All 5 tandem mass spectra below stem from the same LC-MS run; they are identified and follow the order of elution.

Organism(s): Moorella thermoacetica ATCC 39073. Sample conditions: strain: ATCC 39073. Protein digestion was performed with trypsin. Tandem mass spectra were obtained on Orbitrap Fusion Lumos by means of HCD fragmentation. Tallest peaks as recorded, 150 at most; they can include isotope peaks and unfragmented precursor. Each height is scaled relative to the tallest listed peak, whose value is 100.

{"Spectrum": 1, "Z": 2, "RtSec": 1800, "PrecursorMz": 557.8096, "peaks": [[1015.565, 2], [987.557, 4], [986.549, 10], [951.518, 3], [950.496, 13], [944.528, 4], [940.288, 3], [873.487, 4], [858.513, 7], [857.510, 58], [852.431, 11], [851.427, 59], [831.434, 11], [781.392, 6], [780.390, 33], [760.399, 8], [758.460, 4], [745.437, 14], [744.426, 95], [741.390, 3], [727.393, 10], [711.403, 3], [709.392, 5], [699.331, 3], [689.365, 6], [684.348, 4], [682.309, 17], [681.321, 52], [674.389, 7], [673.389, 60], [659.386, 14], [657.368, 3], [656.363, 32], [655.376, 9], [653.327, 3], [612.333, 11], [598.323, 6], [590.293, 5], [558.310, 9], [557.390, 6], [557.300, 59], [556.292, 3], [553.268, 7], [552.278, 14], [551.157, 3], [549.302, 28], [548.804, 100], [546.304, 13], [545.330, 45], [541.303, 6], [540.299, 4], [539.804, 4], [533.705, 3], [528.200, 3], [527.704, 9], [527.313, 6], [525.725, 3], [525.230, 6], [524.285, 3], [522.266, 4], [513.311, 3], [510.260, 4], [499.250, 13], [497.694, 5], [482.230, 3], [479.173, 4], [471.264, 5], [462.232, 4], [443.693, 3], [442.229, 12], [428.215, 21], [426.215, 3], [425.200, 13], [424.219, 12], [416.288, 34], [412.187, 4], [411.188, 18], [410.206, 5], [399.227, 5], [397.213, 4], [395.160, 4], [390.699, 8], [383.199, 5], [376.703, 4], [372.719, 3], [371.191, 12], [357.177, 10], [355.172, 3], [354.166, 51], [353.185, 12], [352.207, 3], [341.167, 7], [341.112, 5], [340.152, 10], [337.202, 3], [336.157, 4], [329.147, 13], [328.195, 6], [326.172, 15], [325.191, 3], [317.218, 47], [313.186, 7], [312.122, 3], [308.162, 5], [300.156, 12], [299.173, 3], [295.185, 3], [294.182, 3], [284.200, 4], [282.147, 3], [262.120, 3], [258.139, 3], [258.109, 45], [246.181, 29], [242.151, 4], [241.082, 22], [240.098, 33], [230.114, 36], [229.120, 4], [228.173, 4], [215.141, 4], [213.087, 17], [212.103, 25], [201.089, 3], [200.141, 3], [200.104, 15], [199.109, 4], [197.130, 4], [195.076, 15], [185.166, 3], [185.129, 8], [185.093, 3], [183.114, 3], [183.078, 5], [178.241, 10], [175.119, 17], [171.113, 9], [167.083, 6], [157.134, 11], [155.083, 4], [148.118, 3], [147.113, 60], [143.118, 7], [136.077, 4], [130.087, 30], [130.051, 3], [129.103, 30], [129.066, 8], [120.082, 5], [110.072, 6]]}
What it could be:
1. QELAQEVAVK (prob. 99%)
Molecular formula: C48H83N13O17 | Mass error: +1.5 ppm | Taxon: Moorella thermoacetica | Precursor neutral mass: 1113.605 Da | Order taken from the database: none
Assigned peaks: 147.11 y1; 246.18 y2; 317.22 y3; 416.29 y4; 545.33 y5; 673.39 y6; 337.20 y6++; 744.43 y7; 372.72 y7++; 857.51 y8; 986.55 y9; 258.11 b2; 371.19 b3; 442.23 b4; 699.33 b6; 129.10 y1-H2O; 130.09 y1-NH3; 228.17 y2-H2O; 655.38 y6-H2O; 656.36 y6-NH3; 328.20 y6-H2O++; 727.39 y7-NH3; 240.10 b2-H2O; 241.08 b2-NH3; 353.19 b3-H2O; 354.17 b3-NH3; 424.22 b4-H2O; 425.20 b4-NH3; 552.28 b5-H2O; 553.27 b5-NH3; 681.32 b6-H2O; 682.31 b6-NH3; 780.39 b7-H2O; 851.43 b8-H2O; 950.50 b9-H2O; 230.11 a2; 548.80 prec-H2O++; 143.12 VA-CO internal; 157.13 LA-CO internal; 171.11 VA internal; 185.13 LA internal; 200.10 AQ internal; 229.12 EV internal; 282.15 EVA-H2O internal; 300.16 EVA internal; 313.19 LAQ internal; 329.15 AQE internal; 357.18 QEV internal; 399.23 EVAV internal; 428.22 AQEV internal; 148.12 y1 isotope; 355.17 b3-NH3 isotope; 549.30 prec-H2O++ isotope; 657.37 y6-NH3 isotope; 674.39 y6 isotope; 781.39 b7-H2O isotope; 852.43 b8-H2O isotope; 858.51 y8 isotope; 987.56 y9 isotope

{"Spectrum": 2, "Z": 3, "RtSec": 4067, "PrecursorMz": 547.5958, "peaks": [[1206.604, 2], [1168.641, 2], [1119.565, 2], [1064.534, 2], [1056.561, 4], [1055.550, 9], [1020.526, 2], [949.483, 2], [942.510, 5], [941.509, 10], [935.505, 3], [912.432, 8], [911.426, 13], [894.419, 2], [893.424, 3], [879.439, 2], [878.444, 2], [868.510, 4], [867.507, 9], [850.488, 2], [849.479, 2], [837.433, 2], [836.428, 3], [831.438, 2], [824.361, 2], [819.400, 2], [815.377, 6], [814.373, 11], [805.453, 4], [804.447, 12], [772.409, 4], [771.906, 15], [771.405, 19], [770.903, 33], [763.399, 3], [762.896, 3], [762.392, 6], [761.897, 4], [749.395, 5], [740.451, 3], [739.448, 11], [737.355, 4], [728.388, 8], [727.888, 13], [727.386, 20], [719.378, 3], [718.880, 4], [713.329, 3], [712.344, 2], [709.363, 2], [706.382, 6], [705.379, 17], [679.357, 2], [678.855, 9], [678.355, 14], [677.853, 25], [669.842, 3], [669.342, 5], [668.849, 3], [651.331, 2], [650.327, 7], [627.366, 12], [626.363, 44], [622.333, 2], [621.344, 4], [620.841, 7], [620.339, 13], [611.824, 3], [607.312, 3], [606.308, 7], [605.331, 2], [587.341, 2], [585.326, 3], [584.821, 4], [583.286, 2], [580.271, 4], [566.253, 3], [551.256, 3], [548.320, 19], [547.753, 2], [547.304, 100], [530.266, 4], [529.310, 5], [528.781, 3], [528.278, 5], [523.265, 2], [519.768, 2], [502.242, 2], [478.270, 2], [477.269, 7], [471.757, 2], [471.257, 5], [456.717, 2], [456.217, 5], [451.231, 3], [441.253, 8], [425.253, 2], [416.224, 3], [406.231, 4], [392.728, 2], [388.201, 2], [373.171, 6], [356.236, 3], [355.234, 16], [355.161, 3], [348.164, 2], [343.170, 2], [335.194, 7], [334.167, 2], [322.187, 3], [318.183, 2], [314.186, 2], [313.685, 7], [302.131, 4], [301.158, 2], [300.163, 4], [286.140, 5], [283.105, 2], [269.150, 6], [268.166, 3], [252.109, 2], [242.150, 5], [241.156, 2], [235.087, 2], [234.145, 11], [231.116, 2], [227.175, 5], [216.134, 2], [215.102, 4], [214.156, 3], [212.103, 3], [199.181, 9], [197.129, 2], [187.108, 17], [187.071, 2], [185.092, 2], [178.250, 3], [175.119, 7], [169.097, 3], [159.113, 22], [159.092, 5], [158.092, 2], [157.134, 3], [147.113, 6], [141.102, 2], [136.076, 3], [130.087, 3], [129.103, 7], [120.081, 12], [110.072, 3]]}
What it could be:
1. QKDPNFPSFEEFR (prob. 90%)
Molecular formula: C75H105N19O23 | Mass error: +1.5 ppm | Precursor neutral mass: 1639.766 Da | Order taken from the database: Q1-N5, S8-F9
Assigned peaks: 175.12 y1; 322.19 y2; 451.23 y3; 580.27 y4; 814.37 y6; 911.43 y7; 456.22 y7++; 583.29 b5; 158.09 y1-NH3; 893.42 y7-H2O; 120.08 b2-H2O++; 355.16 b3-NH3; 566.25 b5-NH3; 712.34 b6-H2O; 713.33 b6-NH3; 456.72 y7++ isotope; 815.38 y6 isotope; 894.42 y7-H2O isotope; 912.43 y7 isotope

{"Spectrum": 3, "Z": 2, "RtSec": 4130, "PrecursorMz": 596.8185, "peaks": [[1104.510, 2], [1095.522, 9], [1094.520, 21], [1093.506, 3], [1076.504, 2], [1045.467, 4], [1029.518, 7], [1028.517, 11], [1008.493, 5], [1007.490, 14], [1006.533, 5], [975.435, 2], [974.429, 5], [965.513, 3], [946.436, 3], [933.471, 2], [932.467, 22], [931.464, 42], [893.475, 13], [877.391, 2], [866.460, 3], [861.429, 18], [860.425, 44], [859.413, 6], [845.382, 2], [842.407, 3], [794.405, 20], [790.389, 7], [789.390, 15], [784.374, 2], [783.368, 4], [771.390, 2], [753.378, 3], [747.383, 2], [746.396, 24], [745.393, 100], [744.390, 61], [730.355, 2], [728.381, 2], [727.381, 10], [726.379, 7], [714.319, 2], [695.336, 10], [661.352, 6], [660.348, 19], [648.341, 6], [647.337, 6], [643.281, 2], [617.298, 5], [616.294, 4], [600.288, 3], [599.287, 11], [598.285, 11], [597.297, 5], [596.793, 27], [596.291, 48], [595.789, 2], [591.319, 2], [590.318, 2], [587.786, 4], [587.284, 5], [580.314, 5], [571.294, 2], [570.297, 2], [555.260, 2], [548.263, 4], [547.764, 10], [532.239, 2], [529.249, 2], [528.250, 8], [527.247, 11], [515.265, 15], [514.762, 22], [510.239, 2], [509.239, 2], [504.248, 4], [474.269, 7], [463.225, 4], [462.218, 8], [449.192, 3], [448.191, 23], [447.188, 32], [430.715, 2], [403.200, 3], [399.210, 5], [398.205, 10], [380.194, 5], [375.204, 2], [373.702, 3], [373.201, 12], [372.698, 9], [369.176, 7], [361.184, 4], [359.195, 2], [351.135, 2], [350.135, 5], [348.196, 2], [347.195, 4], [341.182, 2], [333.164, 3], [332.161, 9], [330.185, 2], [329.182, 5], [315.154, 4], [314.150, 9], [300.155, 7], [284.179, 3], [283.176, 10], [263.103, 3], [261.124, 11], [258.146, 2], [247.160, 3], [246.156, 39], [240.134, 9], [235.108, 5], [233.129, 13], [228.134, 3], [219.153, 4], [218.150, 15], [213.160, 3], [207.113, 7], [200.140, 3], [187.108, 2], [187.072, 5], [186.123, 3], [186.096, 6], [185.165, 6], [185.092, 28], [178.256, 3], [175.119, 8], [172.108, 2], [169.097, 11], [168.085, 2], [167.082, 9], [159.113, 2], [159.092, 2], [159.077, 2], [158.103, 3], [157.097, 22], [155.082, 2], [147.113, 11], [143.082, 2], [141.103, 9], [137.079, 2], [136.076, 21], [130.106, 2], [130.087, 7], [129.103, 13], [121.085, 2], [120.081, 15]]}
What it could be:
1. GEIVVDEYLR (prob. 90%)
Molecular formula: C53H85N13O18 | Mass error: +7.5 ppm | Precursor neutral mass: 1191.622 Da | Order taken from the database: G1-E2, E7-L9
Assigned peaks: 175.12 y1; 580.31 y4; 695.34 y5; 794.41 y6; 893.48 y7; 187.07 b2; 300.16 b3; 159.08 a2; 136.08 Y immonium; 137.08 Y immonium isotope
Likely co-fragmented peptide: YPAAEWLDAR/2 at m/z 596.29, with 246.16 y2; 261.12 b2; 332.16 b3; 361.18 y3; 403.20 b4; 474.27 y4; 532.24 b5; 660.35 y5; 789.39 y6; 860.43 y7; 931.46 y8; 946.44 b8; 1028.52 y9

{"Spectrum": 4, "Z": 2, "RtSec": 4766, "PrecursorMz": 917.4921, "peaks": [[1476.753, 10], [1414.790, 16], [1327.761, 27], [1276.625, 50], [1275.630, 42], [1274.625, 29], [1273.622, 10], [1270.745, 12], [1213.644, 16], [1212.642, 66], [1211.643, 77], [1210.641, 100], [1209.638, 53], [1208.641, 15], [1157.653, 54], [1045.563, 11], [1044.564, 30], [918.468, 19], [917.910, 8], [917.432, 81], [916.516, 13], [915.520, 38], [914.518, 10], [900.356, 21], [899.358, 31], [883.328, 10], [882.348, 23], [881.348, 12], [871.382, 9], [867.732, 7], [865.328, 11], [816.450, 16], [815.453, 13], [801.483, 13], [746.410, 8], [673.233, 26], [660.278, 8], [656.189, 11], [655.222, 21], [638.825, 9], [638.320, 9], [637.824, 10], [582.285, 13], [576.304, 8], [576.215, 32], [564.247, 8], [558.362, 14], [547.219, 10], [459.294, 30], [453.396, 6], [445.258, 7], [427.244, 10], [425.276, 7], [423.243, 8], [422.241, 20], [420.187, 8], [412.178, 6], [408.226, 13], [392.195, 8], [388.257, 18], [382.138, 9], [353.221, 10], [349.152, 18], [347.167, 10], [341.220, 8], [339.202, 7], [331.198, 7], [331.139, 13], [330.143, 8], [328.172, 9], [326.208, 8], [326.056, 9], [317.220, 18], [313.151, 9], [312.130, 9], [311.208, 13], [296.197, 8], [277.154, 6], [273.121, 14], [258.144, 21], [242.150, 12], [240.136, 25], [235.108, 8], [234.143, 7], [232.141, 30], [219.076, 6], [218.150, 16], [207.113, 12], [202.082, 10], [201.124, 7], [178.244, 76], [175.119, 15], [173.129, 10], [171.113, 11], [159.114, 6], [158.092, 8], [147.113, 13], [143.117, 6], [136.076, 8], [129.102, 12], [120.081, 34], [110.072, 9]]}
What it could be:
1. FSNASGILENGSVVAAVAK (prob. 99%)
Molecular formula: C80H132N22O27 | Mass error: +3.5 ppm | Taxon: Moorella thermoacetica | Precursor neutral mass: 1832.970 Da | Order taken from the database: F1-S2, G11-V13
Assigned peaks: 147.11 y1; 218.15 y2; 317.22 y3; 388.26 y4; 459.29 y5; 558.36 y6; 801.48 y9; 915.52 y10; 1044.56 y11; 1157.65 y12; 1270.75 y13; 1327.76 y14; 1414.79 y15; 235.11 b2; 349.15 b3; 420.19 b4; 564.25 b6; 1276.63 b13; 129.10 y1-H2O; 201.12 y2-NH3; 331.14 b3-H2O; 547.22 b6-NH3; 207.11 a2; 392.20 a4; 240.14 SGI-H2O internal; 242.15 VAA internal; 258.14 SGI internal; 273.12 SNA internal; 330.14 NASG internal; 341.22 VVAA internal; 120.08 F immonium; 916.52 y10 isotope; 1045.56 y11 isotope

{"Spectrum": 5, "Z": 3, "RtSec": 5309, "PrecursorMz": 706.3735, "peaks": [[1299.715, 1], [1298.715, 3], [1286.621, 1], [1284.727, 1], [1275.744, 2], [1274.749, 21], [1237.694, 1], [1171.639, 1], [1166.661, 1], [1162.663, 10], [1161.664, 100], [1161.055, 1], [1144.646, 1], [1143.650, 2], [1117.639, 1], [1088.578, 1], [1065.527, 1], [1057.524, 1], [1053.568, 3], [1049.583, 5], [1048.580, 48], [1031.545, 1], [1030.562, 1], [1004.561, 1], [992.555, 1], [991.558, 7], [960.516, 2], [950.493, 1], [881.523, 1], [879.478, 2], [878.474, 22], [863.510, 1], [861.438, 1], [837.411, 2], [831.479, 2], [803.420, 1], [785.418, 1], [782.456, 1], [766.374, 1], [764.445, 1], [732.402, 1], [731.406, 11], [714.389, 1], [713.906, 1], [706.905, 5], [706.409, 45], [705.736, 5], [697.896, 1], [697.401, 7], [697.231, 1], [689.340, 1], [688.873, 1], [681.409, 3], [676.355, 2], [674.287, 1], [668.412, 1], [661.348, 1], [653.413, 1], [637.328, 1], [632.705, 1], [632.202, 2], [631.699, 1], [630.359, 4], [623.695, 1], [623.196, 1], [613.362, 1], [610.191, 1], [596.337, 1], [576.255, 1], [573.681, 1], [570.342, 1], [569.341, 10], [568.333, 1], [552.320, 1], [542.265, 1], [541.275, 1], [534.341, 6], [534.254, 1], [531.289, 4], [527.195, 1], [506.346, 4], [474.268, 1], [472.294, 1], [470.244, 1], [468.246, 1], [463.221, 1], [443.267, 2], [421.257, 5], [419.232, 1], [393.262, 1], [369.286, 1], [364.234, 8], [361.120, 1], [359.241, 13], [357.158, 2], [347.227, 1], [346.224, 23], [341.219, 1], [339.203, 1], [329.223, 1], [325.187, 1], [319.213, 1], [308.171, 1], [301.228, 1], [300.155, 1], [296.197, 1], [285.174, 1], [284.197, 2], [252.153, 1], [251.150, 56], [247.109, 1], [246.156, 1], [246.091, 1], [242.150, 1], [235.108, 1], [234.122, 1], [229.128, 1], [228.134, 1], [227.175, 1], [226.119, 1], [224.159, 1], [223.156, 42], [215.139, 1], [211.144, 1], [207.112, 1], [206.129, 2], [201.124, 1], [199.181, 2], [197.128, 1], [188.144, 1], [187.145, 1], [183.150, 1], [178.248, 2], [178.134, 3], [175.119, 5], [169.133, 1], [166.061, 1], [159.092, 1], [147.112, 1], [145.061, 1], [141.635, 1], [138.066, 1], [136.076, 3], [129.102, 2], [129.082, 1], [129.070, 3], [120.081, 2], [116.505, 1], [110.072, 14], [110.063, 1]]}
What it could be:
1. SGDGFNLKPLQEYVPLSRP (prob. 90%)
Molecular formula: C96H149N25O29 | Mass error: +1.6 ppm | Precursor neutral mass: 2116.099 Da | Order taken from the database: S1-G2, D3-L7, P9-L10, L16-P19
Assigned peaks: 472.29 y4; 569.34 y5; 285.17 y5++; 668.41 y6; 831.48 y7; 960.52 y8; 1088.58 y9; 1298.72 y11; 713.91 y12++; 145.06 b2; 1286.62 b12; 228.13 y4-NH3++; 552.32 y5-NH3; 674.29 b7-NH3; 766.37 b14-NH3++; 120.08 F immonium; 136.08 Y immonium; 570.34 y5 isotope; 1299.72 y11 isotope
Likely co-fragmented peptide: HLLGLFTVGDLAR/2 at m/z 706.41, with 175.12 y1; 246.16 y2; 251.15 b2; 359.24 y3; 364.23 b3; 421.26 b4; 474.27 y4; 531.29 y5; 534.34 b5; 630.36 y6; 681.41 b6; 731.41 y7; 782.46 b7; 878.47 y8; 881.52 b8; 991.56 y9; 1048.58 y10; 1161.66 y11; 1166.66 b11; 1237.69 b12; 1274.75 y12